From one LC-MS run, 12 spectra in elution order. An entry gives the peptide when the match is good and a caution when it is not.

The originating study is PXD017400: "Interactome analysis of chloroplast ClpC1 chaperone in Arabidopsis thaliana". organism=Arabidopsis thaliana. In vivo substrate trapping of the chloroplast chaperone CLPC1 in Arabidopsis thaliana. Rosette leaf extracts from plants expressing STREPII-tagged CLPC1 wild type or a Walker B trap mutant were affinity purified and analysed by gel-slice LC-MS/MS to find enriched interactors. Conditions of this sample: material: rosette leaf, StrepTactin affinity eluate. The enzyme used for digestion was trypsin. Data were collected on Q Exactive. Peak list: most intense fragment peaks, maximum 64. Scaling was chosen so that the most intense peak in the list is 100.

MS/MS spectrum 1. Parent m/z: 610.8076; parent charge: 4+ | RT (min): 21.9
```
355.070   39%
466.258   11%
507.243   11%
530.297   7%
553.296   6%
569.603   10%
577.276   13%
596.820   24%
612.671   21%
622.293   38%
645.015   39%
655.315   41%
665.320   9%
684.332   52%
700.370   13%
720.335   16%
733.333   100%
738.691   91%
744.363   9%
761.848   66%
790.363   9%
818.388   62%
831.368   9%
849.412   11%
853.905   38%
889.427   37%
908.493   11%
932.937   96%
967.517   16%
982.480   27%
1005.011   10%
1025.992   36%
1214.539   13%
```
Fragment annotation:
| m/z | ion |
|---|---|
| 569.603 | y15+++ |
| 622.293 | y17+++ |
| 655.315 | y18+++ |
| 684.332 | y19+++ |
| 733.333 | y6 |
| 738.691 | y20+++ |
| 761.848 | y13++ |
| 818.388 | y14++ |
| 853.905 | y15++ |
| 889.427 | y16++ |
| 932.937 | y17++ |
| 982.480 | y18++ |
| 1025.992 | y19++ |
| 1214.539 | y10 |
Peptide: LIYSVSAALGHNKESHPE(me)C(cam)SAR (confidence 60%); LIYSVSAALGHNKESHPEC(cam)SAR(me) (confidence 25%)
Too few site-determining ions to place the modification firmly.
Measured neutral mass: 2439.201 Da

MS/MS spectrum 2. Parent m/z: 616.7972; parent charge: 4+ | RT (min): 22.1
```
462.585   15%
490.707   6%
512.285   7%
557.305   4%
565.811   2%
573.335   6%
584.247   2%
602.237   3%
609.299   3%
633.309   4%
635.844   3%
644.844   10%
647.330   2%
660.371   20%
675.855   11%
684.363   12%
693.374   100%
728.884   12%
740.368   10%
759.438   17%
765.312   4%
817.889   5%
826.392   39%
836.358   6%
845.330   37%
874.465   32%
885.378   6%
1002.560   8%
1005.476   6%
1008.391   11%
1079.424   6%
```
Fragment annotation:
| m/z | ion |
|---|---|
| 462.585 | y13+++ |
| 512.285 | int PGTQK |
| 557.305 | y10-NH3++ |
| 565.811 | y10++ |
| 573.335 | y5 |
| 635.844 | y12-H2O++ |
| 644.844 | y12++ |
| 660.371 | y6 |
| 684.363 | y13-H2O++ |
| 693.374 | y13++ |
| 759.438 | y7 |
| 845.330 | b8 |
| 874.465 | y8 |
| 1002.560 | y9 |
| 1008.391 | b9 |
| 1079.424 | b10 |
Peptide: DQKGGDEDYAPGTQKN(deam)VSGEVIR (confidence 90%)
Precursor mass error: +3.4 ppm; Explained intensity: 71%; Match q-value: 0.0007; Measured neutral mass: 2463.160 Da

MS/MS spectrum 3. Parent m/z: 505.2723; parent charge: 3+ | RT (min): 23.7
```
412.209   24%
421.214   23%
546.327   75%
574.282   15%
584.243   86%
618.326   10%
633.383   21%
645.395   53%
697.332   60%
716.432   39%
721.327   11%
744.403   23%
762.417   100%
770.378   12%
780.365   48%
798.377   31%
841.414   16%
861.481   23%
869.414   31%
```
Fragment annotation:
| m/z | ion |
|---|---|
| 546.327 | y5 |
| 584.243 | b5 |
| 645.395 | y6 |
| 697.332 | b6 |
| 716.432 | y7 |
| 770.378 | a7 |
| 780.365 | b7-H2O |
| 798.377 | b7 |
| 841.414 | a8 |
| 869.414 | b8 |
Peptide: NRTD(-h2o)DLTAVAQISK (confidence 15%); NRTDD(-h2o)LTAVAQISK (confidence 15%); NRT(-h2o)DDLTAVAQISK (confidence 5%)
Too few site-determining ions to place the modification firmly.
Measured neutral mass: 1512.795 Da

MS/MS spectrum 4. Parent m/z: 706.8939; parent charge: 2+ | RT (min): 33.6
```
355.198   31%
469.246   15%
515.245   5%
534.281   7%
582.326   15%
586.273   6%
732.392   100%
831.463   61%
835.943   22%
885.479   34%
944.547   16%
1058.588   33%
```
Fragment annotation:
| m/z | ion |
|---|---|
| 355.198 | b4 |
| 469.246 | b5 |
| 515.245 | int PTSTGA |
| 534.281 | y6 |
| 582.326 | b6 |
| 732.392 | y8 |
| 831.463 | y9 |
| 944.547 | y10 |
| 1058.588 | y11 |
Peptide: (fo)-AAALNIVPTSTGAAK (confidence 35%)
Measured neutral mass: 1411.773 Da

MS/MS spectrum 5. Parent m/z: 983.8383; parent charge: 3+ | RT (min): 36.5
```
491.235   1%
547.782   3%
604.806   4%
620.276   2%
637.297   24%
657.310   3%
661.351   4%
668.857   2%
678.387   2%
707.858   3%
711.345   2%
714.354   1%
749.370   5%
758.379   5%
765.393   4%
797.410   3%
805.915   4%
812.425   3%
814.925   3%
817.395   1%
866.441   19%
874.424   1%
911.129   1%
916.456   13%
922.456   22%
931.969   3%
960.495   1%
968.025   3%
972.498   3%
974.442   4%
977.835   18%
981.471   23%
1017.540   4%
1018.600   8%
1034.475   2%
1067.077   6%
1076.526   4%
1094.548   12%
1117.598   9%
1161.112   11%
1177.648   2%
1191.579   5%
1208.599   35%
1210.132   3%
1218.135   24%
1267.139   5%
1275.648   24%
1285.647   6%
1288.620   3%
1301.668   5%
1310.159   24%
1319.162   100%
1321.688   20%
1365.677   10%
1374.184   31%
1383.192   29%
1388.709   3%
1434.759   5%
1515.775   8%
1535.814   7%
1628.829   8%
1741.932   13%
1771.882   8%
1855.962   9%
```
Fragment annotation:
| m/z | ion |
|---|---|
| 491.235 | y8++ |
| 547.782 | y9++ |
| 604.806 | y10++ |
| 620.276 | y5-NH3 |
| 637.297 | y5 |
| 661.351 | y11++ |
| 707.858 | b13++ |
| 749.370 | b14-H2O++ |
| 758.379 | b14++ |
| 765.393 | y6 |
| 805.915 | b15-H2O++ |
| 814.925 | b15++ |
| 866.441 | y7 |
| 916.456 | b9 |
| 977.835 | p-H2O+++ |
| 981.471 | y8 |
| 1017.540 | y17++ |
| 1067.077 | y18++ |
| 1076.526 | y9-H2O |
| 1094.548 | y9 |
| 1117.598 | y19++ |
| 1161.112 | y20++ |
| 1191.579 | y10-NH3 |
| 1208.599 | y10 |
| 1218.135 | y21++ |
| 1267.139 | y22-NH3++ |
| 1275.648 | y22++ |
| 1285.647 | b12 |
| 1310.159 | y23-H2O++ |
| 1319.162 | y23++ |
| 1321.688 | y11 |
| 1374.184 | y24-H2O++ |
| 1383.192 | y24++ |
| 1434.759 | y12 |
| 1535.814 | y13 |
| 1628.829 | b15 |
| 1741.932 | b16 |
| 1855.962 | b17 |
Peptide: ALQSDNSTVNRVETLLNLDTKPYSDR (confidence 99%)
Precursor mass error: +3.1 ppm; Explained intensity: 83%; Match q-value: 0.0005; Measured neutral mass: 2948.493 Da

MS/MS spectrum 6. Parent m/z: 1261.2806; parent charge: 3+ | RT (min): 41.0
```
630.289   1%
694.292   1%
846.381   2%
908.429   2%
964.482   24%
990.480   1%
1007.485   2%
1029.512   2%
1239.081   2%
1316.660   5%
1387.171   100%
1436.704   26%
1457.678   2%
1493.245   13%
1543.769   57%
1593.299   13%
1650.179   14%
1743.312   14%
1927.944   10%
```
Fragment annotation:
| m/z | ion |
|---|---|
| 630.289 | b6-CH4SO |
| 694.292 | b6 |
| 908.429 | b8 |
| 964.482 | y17++ |
| 1007.485 | b9 |
| 1029.512 | y9 |
| 1316.660 | y11 |
| 1387.171 | y26++ |
| 1436.704 | y27++ |
| 1493.245 | y28++ |
| 1543.769 | y29++ |
| 1593.299 | y30++ |
| 1927.944 | y17 |
Peptide: FM(ox)DANVTLVPSITSSSADPSGRVDTWPTLDGELER with an M+2 precursor (confidence 60%)
Measured neutral mass: 3780.820 Da (M+2 peak)

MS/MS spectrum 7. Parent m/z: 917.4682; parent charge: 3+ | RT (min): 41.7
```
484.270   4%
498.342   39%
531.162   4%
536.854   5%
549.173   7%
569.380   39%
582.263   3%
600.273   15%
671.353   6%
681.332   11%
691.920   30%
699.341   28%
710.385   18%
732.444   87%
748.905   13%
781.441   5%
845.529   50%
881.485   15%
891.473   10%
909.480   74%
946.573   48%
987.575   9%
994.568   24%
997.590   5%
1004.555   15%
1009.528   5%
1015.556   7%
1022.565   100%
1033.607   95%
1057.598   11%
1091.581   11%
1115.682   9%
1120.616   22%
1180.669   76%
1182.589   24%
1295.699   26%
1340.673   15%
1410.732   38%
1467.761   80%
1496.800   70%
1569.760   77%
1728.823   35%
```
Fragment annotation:
| m/z | ion |
|---|---|
| 498.342 | y4 |
| 569.380 | y5 |
| 582.263 | b5-H2O |
| 600.273 | b5 |
| 671.353 | a6 |
| 681.332 | b6-H2O |
| 699.341 | b6 |
| 732.444 | y6 |
| 845.529 | y7 |
| 881.485 | a8 |
| 891.473 | b8-H2O |
| 909.480 | b8 |
| 946.573 | y8 |
| 994.568 | a9 |
| 1004.555 | b9-H2O |
| 1022.565 | b9 |
| 1033.607 | y9 |
| 1180.669 | y10 |
| 1182.589 | b10 |
| 1295.699 | y11 |
| 1340.673 | b12 |
| 1410.732 | y12 |
| 1467.761 | y13 |
| 1728.823 | y15 |
Peptide: EENARVPIIC(cam)TGN(deam)DFSTLYAPLIR (confidence 98%)
Precursor mass error: +3.0 ppm; Explained intensity: 75%; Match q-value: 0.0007; Measured neutral mass: 2749.383 Da

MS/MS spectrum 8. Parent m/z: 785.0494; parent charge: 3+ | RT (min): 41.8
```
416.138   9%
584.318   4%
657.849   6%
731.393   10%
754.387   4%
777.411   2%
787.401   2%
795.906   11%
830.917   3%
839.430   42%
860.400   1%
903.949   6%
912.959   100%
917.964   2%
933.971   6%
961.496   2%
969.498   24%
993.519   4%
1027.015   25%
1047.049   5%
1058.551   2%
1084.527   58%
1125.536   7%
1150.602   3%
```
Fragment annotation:
| m/z | ion |
|---|---|
| 416.138 | b4 |
| 584.318 | y12++ |
| 657.849 | y13++ |
| 731.393 | y14++ |
| 754.387 | y8 |
| 787.401 | y15-NH3++ |
| 795.906 | y15++ |
| 830.917 | y16-NH3++ |
| 839.430 | y16++ |
| 903.949 | y17-H2O++ |
| 912.959 | y17++ |
| 969.498 | y18++ |
| 993.519 | y10-H2O |
| 1027.015 | y19++ |
| 1084.527 | y20++ |
| 1150.602 | y12-NH3 |
Peptide: NADDIFSEFFGVSR(me)PSGPSGPR (confidence 35%)
Measured neutral mass: 2352.126 Da

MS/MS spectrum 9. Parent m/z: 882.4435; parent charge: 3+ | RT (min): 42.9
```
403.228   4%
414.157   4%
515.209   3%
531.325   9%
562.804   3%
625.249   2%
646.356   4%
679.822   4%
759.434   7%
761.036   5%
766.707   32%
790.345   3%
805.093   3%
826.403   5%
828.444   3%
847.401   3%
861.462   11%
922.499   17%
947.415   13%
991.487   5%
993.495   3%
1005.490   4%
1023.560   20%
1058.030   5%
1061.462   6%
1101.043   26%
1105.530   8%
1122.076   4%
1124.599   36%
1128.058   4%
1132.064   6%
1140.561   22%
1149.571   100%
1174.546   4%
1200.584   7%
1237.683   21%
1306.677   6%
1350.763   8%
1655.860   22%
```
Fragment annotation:
| m/z | ion |
|---|---|
| 403.228 | y3 |
| 515.209 | int PSDNT |
| 531.325 | y4 |
| 562.804 | y9++ |
| 646.356 | y5 |
| 759.434 | y6 |
| 828.444 | y13++ |
| 922.499 | y7 |
| 991.487 | y16-NH3++ |
| 1023.560 | y8 |
| 1101.043 | y18++ |
| 1124.599 | y9 |
| 1140.561 | y19-H2O++ |
| 1149.571 | y19++ |
| 1237.683 | y10 |
| 1350.763 | y11 |
| 1655.860 | y13 |
Peptide: FSLPSDNTQSW(diox)LLTTYLDKDLR (confidence 85%)
Precursor mass error: +2.5 ppm; Explained intensity: 68%; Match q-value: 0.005; Measured neutral mass: 2644.309 Da

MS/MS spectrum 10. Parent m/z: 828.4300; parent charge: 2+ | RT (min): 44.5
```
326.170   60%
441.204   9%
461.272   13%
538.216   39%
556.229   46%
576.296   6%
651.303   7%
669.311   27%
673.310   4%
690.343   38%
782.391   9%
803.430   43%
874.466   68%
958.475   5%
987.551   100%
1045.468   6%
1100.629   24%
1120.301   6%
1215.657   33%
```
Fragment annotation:
| m/z | ion |
|---|---|
| 326.170 | int S(fo)PL |
| 441.204 | b4 |
| 461.272 | y5 |
| 538.216 | b5-H2O |
| 556.229 | b5 |
| 576.296 | y6 |
| 651.303 | b6-H2O |
| 669.311 | b6 |
| 673.310 | y7-NH3 |
| 690.343 | y7 |
| 782.391 | b7 |
| 803.430 | y8 |
| 874.466 | y9 |
| 987.551 | y10 |
| 1100.629 | y11 |
| 1215.657 | y12 |
Peptide: DS(fo)PLDIIAINDTGGVK (confidence 40%); (fo)-DSPLDIIAINDTGGVK (confidence 40%)
Too few site-determining ions to place the modification firmly.
Measured neutral mass: 1654.845 Da

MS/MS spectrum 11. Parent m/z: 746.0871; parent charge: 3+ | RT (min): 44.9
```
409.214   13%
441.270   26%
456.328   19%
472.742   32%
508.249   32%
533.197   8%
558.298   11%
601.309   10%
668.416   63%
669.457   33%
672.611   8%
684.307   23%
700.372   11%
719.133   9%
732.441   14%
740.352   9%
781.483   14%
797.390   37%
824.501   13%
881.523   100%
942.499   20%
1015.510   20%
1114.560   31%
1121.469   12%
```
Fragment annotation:
| m/z | ion |
|---|---|
| 441.270 | int VIEV |
| 472.742 | b9++ |
| 508.249 | b10++ |
| 684.307 | b7 |
| 781.483 | y7 |
| 797.390 | b8 |
| 1015.510 | b10 |
| 1114.560 | b11 |
Peptide: (cam)-RGGSPGDLFAVIEVIPDPVLK (confidence 25%); RGGSPGD(cam)LFAVIEVIPDPVLK (confidence 10%)
Too few site-determining ions to place the modification firmly.
Measured neutral mass: 2235.239 Da

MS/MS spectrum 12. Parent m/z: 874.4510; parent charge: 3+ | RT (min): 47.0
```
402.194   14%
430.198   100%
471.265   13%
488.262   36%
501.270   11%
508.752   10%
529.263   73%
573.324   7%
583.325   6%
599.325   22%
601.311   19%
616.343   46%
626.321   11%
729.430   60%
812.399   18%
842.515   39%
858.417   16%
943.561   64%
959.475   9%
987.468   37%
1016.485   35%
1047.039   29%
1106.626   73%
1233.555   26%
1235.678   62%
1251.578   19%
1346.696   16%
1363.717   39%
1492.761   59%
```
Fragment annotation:
| m/z | ion |
|---|---|
| 430.198 | b4 |
| 471.265 | y4-NH3 |
| 501.270 | a5 |
| 529.263 | b5 |
| 599.325 | y5-NH3 |
| 616.343 | y5 |
| 626.321 | b6 |
| 729.430 | y6 |
| 812.399 | b7 |
| 842.515 | y7 |
| 943.561 | y8 |
| 959.475 | b8 |
| 1016.485 | b9 |
| 1047.039 | y17++ |
| 1106.626 | y9 |
| 1235.678 | y10 |
| 1346.696 | y11-NH3 |
| 1363.717 | y11 |
| 1492.761 | y12 |
Peptide: (cam)-VSGEVPWFGIEQEYTLLQQNVK (confidence 50%); VSGE(cam)VPWFGIEQEYTLLQQNVK (confidence 20%)
Too few site-determining ions to place the modification firmly.
Measured neutral mass: 2620.331 Da